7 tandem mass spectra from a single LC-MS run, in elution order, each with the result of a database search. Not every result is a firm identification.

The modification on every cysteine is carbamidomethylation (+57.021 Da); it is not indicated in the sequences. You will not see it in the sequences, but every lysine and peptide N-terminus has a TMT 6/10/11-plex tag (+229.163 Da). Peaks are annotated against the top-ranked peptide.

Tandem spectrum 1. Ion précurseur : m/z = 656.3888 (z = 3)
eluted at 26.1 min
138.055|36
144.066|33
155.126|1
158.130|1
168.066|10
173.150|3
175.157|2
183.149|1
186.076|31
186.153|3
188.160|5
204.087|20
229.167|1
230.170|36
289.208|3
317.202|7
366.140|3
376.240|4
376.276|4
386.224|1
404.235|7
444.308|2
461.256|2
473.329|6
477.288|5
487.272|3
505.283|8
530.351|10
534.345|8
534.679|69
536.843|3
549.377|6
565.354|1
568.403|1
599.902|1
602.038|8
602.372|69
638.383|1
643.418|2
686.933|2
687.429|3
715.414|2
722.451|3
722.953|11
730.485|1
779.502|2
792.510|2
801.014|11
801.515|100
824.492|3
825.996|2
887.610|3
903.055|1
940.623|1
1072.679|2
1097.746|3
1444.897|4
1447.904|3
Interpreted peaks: y1+ (376.276); y2+ (473.329); y3+ (530.351); y4+ (887.610); y4++ (444.308); y6+ (1097.746); y6++ (549.377); y7++ (599.902); y8++ (643.418); b1+ (317.202); b2+ (404.235); b3+ (505.283); b5+ (715.414); b6+ (1072.679); b6++ (536.843); b7++ (565.354); b2-H2O+ (386.224); b3-H2O+ (487.272); a1+ (289.208); a2+ (376.240); a3+ (477.288); a5+ (687.429); ox HexNAc fragment (138.055); ox HexNAc fragment (144.066); ox HexNAc-2H2O (168.066); ox HexNAc-H2O (186.076); ox HexNAc (204.087); ox HexHexNAc (366.140); Y0+++ (534.679); Y1+++ (602.372); Y0++ (801.515); Y1++ (903.055); int PIK (568.403); intact tag (230.170)
Proposed sequence: SSTPIKGPK plus O-linked sugar of composition HexNAc1Hex1 (+365.132 Da), site not determined
Probability: 90%

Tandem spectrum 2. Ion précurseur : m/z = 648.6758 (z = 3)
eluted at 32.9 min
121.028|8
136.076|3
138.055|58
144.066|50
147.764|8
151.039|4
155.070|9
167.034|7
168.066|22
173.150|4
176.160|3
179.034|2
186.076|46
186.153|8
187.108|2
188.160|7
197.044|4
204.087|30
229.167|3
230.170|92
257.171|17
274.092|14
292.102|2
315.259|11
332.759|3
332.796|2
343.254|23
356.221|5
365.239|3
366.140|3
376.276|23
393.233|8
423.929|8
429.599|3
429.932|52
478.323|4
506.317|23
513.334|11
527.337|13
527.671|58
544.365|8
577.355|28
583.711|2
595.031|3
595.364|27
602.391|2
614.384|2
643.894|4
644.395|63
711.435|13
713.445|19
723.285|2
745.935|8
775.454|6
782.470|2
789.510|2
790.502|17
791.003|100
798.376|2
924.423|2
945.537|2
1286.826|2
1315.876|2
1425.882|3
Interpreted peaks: y1+ (376.276); y2+ (513.334); y2++ (257.171); y3+ (614.384); y4+ (711.435); y4++ (356.221); y5+ (782.470); y6+ (945.537); b1+ (343.254); b2+ (506.317); b3+ (577.355); b5+ (775.454); a1+ (315.259); a2+ (478.323); ox HexNAc fragment (138.055); ox HexNAc fragment (144.066); ox HexNAc-2H2O (168.066); ox HexNAc-H2O (186.076); ox HexNAc (204.087); ox NeuAc-H2O (274.092); ox NeuAc (292.102); ox HexHexNAc (366.140); Y0+++ (429.932); Y0++ (644.395); Y1++ (745.935); imm Y (136.076); intact tag (230.170)
Proposed sequence: LYAPT(O-HexNAc1Hex1NeuAc1)HK
Probability: 90%
PTMs: O-linked sugar of composition HexNAc1Hex1NeuAc1 on T5 | Source protein: Golgi integral membrane protein 4 (GOLIM4, O00461) | Species: Homo sapiens

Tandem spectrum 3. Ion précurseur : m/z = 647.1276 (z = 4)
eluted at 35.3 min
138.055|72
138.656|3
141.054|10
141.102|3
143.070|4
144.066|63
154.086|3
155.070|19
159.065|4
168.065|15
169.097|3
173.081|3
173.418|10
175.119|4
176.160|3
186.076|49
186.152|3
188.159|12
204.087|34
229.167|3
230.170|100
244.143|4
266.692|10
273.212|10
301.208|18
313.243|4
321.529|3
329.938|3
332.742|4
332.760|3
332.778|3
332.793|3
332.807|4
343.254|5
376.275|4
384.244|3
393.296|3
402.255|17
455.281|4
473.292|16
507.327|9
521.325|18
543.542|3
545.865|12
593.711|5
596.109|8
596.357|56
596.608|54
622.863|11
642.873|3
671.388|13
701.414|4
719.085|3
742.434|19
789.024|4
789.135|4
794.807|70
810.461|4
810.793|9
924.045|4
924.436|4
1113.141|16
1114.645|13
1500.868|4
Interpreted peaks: y1+ (175.119); y2++ (266.692); y9++ (622.863); y10++ (671.388); b1+ (301.208); b2+ (402.255); b3+ (473.292); b6++ (521.325); b2-H2O+ (384.244); b3-H2O+ (455.281); a1+ (273.212); ox HexNAc fragment (138.055); ox HexNAc fragment (144.066); ox HexNAc-2H2O (168.065); ox HexNAc-H2O (186.076); ox HexNAc (204.087); Y0++++ (596.357); Y0+++ (794.807); int AP-CO (141.102); int AP (169.097); intact tag (230.170); Y0++++ M+1 (596.608)
Proposed sequence: ATAPNKPPALSNTEKR with O-linked sugar of composition HexNAc1 (+203.079 Da); the site is not settled
Probability: 90%

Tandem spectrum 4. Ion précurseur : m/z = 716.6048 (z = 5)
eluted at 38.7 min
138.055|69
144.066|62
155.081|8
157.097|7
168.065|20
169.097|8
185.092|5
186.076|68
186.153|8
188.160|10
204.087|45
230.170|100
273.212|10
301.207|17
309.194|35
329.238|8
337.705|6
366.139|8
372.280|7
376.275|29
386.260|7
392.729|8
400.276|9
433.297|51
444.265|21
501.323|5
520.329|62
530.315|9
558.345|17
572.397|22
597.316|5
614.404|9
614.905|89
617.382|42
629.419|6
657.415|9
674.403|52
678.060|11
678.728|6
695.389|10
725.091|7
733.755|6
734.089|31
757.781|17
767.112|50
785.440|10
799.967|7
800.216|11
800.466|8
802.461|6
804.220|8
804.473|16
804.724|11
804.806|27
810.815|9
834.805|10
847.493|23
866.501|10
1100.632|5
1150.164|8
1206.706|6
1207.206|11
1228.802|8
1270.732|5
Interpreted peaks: y1+ (376.275); y2+ (433.297); y3+ (520.329); y4+ (617.382); y4++ (309.194); y5+ (674.403); y5++ (337.705); y6+ (802.461); b1+ (329.238); b2+ (444.265); b11++ (695.389); b15+++ (678.060); b17++ (1100.632); b17+++ (734.089); b18++ (1150.164); b18+++ (767.112); b19++ (1206.706); b19+++ (804.806); b20++ (1270.732); b20+++ (847.493); b21+++ (866.501); y6-NH3+ (785.440); y6-H2O++ (392.729); b5-H2O+ (597.316); ox HexNAc fragment (138.055); ox HexNAc fragment (144.066); ox HexNAc-2H2O (168.065); ox HexNAc-H2O (186.076); ox HexNAc (204.087); ox HexHexNAc (366.139); Y0++++ (804.220); int GP (155.081); int PS-CO (157.097); int PA (169.097); int PS (185.092); intact tag (230.170); Y0++++ M+1 (804.473); Y0++++ M+2 (804.724); b19++ M+1 (1207.206)
Proposed sequence: VDGGGTSAASKPKSTPAVIQGPSGK plus O-linked sugar of composition HexNAc1Hex1 (+365.132 Da), site not determined
Probability: 90%

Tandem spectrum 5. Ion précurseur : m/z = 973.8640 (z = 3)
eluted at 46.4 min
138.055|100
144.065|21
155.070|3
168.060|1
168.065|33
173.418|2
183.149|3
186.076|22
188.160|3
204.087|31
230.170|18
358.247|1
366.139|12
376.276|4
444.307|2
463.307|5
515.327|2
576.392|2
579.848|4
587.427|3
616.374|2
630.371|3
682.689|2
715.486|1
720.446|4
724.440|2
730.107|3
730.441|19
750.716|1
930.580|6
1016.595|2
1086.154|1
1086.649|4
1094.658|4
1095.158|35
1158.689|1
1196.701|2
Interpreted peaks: y1+ (376.276); y2+ (463.307); y3+ (576.392); y5+ (720.446); y7+ (930.580); b1+ (587.427); b2+ (715.486); b2++ (358.247); b5++ (515.327); b6+ (1158.689); b6++ (579.848); b7++ (630.371); ox HexNAc fragment (138.055); ox HexNAc fragment (144.065); ox HexNAc-2H2O (168.065); ox HexNAc-H2O (186.076); ox HexNAc (204.087); ox HexHexNAc (366.139); Y0+++ (730.441); Y0++ (1095.158); Y1++ (1196.701); intact tag (230.170)
Proposed sequence: KQSIN(HexNAc2Hex2)ETPLGSLSK
Probability: 90%
PTMs: an N-glycan of composition HexNAc2Hex2 on N5 | Source protein: Polypeptide N-acetylgalactosaminyltransferase 5 (GALNT5, Q7Z7M9) | Species: Homo sapiens

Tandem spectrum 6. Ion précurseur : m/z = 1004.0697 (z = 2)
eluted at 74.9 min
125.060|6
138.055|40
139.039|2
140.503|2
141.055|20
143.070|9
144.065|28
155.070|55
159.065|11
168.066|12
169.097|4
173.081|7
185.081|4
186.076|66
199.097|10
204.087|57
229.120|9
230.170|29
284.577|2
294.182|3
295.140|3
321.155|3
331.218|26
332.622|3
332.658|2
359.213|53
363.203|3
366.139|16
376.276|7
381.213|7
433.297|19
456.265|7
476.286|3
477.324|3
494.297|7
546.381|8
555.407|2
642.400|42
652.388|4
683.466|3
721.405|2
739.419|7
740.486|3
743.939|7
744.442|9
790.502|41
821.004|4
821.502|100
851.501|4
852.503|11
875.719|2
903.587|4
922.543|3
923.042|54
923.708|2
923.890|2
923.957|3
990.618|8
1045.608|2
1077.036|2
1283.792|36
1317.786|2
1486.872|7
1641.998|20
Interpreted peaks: y1+ (376.276); y2+ (433.297); y3+ (546.381); y5+ (790.502); y6+ (903.587); y7+ (990.618); y10+ (1283.792); y10++ (642.400); b1+ (359.213); b2+ (456.265); b4+ (652.388); b5+ (739.419); b6+ (852.503); b5-H2O+ (721.405); a1+ (331.218); ox HexNAc fragment (138.055); ox HexNAc fragment (144.065); ox HexNAc-2H2O (168.066); ox HexNAc-H2O (186.076); ox HexNAc (204.087); ox HexHexNAc (366.139); Y0++ (821.502); Y1++ (923.042); Y0+ (1641.998); int PPV (294.182); int PPVS (381.213); int PPVSL (494.297); intact tag (230.170)
Proposed sequence: EPPVS(O-HexNAc1Hex1)LPFLGK
Probability: 90%
PTMs: O-linked sugar of composition HexNAc1Hex1 on S5 | Source protein: GPI ethanolamine phosphate transferase 3, catalytic subunit (PIGO, Q8TEQ8) | Species: Homo sapiens

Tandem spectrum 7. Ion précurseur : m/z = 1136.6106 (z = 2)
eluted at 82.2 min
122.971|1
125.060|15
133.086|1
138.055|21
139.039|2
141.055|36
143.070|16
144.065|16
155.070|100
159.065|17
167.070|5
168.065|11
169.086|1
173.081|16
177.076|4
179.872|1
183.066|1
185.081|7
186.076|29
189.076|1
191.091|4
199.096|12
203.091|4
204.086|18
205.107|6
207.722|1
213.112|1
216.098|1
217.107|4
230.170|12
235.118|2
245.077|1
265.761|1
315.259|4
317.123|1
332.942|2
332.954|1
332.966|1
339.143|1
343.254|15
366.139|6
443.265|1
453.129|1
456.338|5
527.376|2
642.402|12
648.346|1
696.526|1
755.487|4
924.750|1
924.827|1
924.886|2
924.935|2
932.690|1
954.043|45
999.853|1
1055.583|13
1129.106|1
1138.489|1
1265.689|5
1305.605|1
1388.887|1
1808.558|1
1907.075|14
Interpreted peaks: none made
Proposed sequence: unidentified

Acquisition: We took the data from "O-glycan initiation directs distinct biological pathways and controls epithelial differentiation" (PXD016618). The specimen is from Homo sapiens. Sample details: run type: fraction series; strain: HaCaT; material: keratinocyte cell line; extract: Jacalin lectin enriched desialylated O-glycopeptides; method: TMT10plex, Orbitrap Fusion, HCD/ETD; mixed conditions: wild type, GALNT1 knockout, GALNT2 knockout, GALNT3 knockout (three clones each); fraction: high pH fraction 7. The proteins had been digested by trypsin.